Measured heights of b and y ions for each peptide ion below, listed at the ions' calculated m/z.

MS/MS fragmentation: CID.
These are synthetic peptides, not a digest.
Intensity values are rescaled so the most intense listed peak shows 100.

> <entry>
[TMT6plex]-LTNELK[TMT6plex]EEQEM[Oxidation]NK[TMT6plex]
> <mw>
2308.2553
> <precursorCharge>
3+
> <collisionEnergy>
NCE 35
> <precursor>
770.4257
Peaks
m/z 643.890 relInt 100.0 assignment b7²⁺
m/z 687.387 relInt 50.0 assignment b4
m/z 811.945 relInt 50.0 assignment y9²⁺
m/z 836.962 relInt 100.0 assignment b10²⁺

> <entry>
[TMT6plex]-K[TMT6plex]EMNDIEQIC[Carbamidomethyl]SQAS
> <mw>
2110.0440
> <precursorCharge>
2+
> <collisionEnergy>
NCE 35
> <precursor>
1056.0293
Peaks
m/z 552.208 relInt 3.0 assignment y5
m/z 587.428 relInt 9.0 assignment b1
m/z 659.857 relInt 15.0 assignment b7²⁺
m/z 665.292 relInt 2.0 assignment y6
m/z 716.471 relInt 6.0 assignment b2
m/z 723.887 relInt 54.0 assignment b8²⁺
m/z 780.429 relInt 42.0 assignment b9²⁺
m/z 847.511 relInt 4.0 assignment b3
m/z 860.444 relInt 36.0 assignment b10²⁺
m/z 903.960 relInt 18.0 assignment b11²⁺
m/z 922.393 relInt 3.0 assignment y8
m/z 961.554 relInt 5.0 assignment b4
m/z 967.989 relInt 79.0 assignment b12²⁺
m/z 1003.508 relInt 100.0 assignment b13²⁺
m/z 1035.478 relInt 3.0 assignment y9
m/z 1076.581 relInt 35.0 assignment b5
m/z 1189.665 relInt 13.0 assignment b6
m/z 1318.708 relInt 20.0 assignment b7
m/z 1446.766 relInt 21.0 assignment b8
m/z 1524.630 relInt 2.0 assignment y13
m/z 1559.850 relInt 20.0 assignment b9
m/z 1719.881 relInt 3.0 assignment b10

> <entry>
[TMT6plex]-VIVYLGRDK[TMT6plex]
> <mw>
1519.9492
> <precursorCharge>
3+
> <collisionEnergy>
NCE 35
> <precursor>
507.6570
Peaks
m/z 188.642 relInt 6.0 assignment y1²⁺
m/z 324.206 relInt 4.0 assignment y3²⁺
m/z 329.239 relInt 46.0 assignment b1
m/z 352.716 relInt 6.0 assignment y4²⁺
m/z 376.276 relInt 60.0 assignment y1
m/z 409.258 relInt 6.0 assignment y5²⁺
m/z 442.323 relInt 24.0 assignment b2
m/z 490.790 relInt 8.0 assignment y6²⁺
m/z 491.303 relInt 54.0 assignment y2
m/z 515.834 relInt 12.0 assignment b7²⁺
m/z 540.324 relInt 20.0 assignment y7²⁺
m/z 541.391 relInt 64.0 assignment b3
m/z 573.348 relInt 64.0 assignment b8²⁺
m/z 596.866 relInt 100.0 assignment y8²⁺
m/z 647.404 relInt 6.0 assignment y3
m/z 704.454 relInt 76.0 assignment b4
m/z 817.539 relInt 18.0 assignment b5
m/z 874.560 relInt 8.0 assignment b6
m/z 980.573 relInt 4.0 assignment y6
m/z 1079.641 relInt 2.0 assignment y7

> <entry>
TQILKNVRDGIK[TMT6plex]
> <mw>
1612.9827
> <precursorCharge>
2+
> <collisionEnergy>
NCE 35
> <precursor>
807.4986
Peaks
m/z 230.114 relInt 21.0 assignment b2
m/z 343.198 relInt 61.0 assignment b3
m/z 349.713 relInt 5.0 assignment b6²⁺
m/z 376.276 relInt 27.0 assignment y1
m/z 456.282 relInt 3.0 assignment b4
m/z 489.360 relInt 51.0 assignment y2
m/z 546.381 relInt 1.0 assignment y3
m/z 619.864 relInt 100.0 assignment b11²⁺
m/z 636.404 relInt 7.0 assignment y9²⁺
m/z 661.408 relInt 1.0 assignment y4
m/z 692.945 relInt 1.0 assignment y10²⁺
m/z 1068.616 relInt 20.0 assignment b9
m/z 1125.637 relInt 24.0 assignment b10
m/z 1238.722 relInt 14.0 assignment b11
m/z 1271.800 relInt 15.0 assignment y9
m/z 1384.884 relInt 4.0 assignment y10

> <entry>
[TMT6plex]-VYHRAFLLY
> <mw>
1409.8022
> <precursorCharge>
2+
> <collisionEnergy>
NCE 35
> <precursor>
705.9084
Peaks
m/z 295.165 relInt 2.0 assignment y2
m/z 329.239 relInt 13.0 assignment b1
m/z 393.235 relInt 8.0 assignment b4²⁺
m/z 408.249 relInt 2.0 assignment y3
m/z 428.753 relInt 5.0 assignment b5²⁺
m/z 492.302 relInt 9.0 assignment b2
m/z 502.287 relInt 17.0 assignment b6²⁺
m/z 558.829 relInt 78.0 assignment b7²⁺
m/z 615.371 relInt 100.0 assignment b8²⁺
m/z 629.361 relInt 6.0 assignment b3
m/z 782.456 relInt 6.0 assignment y6
m/z 785.462 relInt 2.0 assignment b4
m/z 919.515 relInt 13.0 assignment y7
m/z 1003.568 relInt 2.0 assignment b6
m/z 1082.578 relInt 29.0 assignment y8
m/z 1116.652 relInt 5.0 assignment b7
m/z 1229.736 relInt 1.0 assignment b8

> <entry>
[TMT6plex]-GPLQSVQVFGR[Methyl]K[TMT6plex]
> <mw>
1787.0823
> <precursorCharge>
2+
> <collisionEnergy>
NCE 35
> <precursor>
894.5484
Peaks
m/z 287.192 relInt 15.0 assignment b1
m/z 376.276 relInt 61.0 assignment y1
m/z 384.244 relInt 3.0 assignment b2
m/z 497.328 relInt 33.0 assignment b3
m/z 538.843 relInt 2.0 assignment y7²⁺
m/z 546.393 relInt 3.0 assignment y2
m/z 582.359 relInt 4.0 assignment y8²⁺
m/z 603.414 relInt 29.0 assignment y3
m/z 625.387 relInt 52.0 assignment b4
m/z 646.388 relInt 9.0 assignment y9²⁺
m/z 706.914 relInt 25.0 assignment b11²⁺
m/z 712.419 relInt 47.0 assignment b5
m/z 750.482 relInt 37.0 assignment y4
m/z 751.456 relInt 100.0 assignment y11²⁺
m/z 811.488 relInt 37.0 assignment b6
m/z 849.551 relInt 83.0 assignment y5
m/z 939.546 relInt 40.0 assignment b7
m/z 977.609 relInt 37.0 assignment y6
m/z 1038.615 relInt 40.0 assignment b8
m/z 1076.678 relInt 25.0 assignment y7
m/z 1163.710 relInt 59.0 assignment y8
m/z 1185.683 relInt 34.0 assignment b9
m/z 1242.704 relInt 12.0 assignment b10
m/z 1291.768 relInt 22.0 assignment y9
m/z 1404.852 relInt 2.0 assignment y10
m/z 1412.821 relInt 15.0 assignment b11
m/z 1501.905 relInt 23.0 assignment y11

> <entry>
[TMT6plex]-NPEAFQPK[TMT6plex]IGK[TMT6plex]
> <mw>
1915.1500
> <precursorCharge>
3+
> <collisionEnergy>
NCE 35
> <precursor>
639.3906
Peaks
m/z 344.213 relInt 24.0 assignment b1
m/z 376.276 relInt 3.0 assignment y1
m/z 433.297 relInt 14.0 assignment y2
m/z 452.323 relInt 1.0 assignment y4²⁺
m/z 500.850 relInt 64.0 assignment y5²⁺
m/z 546.381 relInt 11.0 assignment y3
m/z 564.879 relInt 7.0 assignment y6²⁺
m/z 570.308 relInt 14.0 assignment b3
m/z 641.346 relInt 2.0 assignment b4
m/z 673.932 relInt 21.0 assignment y8²⁺
m/z 685.895 relInt 18.0 assignment b8²⁺
m/z 738.453 relInt 3.0 assignment y9²⁺
m/z 742.437 relInt 13.0 assignment b9²⁺
m/z 770.948 relInt 2.0 assignment b10²⁺
m/z 786.979 relInt 100.0 assignment y10²⁺
m/z 788.414 relInt 11.0 assignment b5
m/z 903.639 relInt 2.0 assignment y4
m/z 916.473 relInt 19.0 assignment b6
m/z 1000.692 relInt 18.0 assignment y5
m/z 1128.750 relInt 1.0 assignment y6